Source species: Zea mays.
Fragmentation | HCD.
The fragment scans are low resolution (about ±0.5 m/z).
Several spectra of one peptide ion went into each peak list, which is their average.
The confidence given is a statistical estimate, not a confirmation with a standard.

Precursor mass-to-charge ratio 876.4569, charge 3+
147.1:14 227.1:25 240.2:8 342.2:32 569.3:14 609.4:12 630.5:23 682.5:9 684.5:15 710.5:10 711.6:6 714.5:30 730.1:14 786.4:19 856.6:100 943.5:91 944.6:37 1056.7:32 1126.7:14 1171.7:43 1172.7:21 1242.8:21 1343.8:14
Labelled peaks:
147.1	y1 +K
630.5	y6
856.6	y8 +PE
943.5	y9 +S
1056.7	y10 +L
1171.7	y11 +D
1242.8	y12 +A
1343.8	y13 +T
714.5	b7
1126.7	b11
786.4	b16(2+)
684.5	b14-H2O(2+)
944.6	y9 iso1
1172.7	y11 iso1
Potential peptides: {"LPHVPGLPEDAASTADLSPEGAELLK": "90%"}
Chemical formula: C116H187N29O40
Calculated monoisotopic mass: 2626.3490 Da
Intensity explained: 79%
Bonds covered: 10 of 25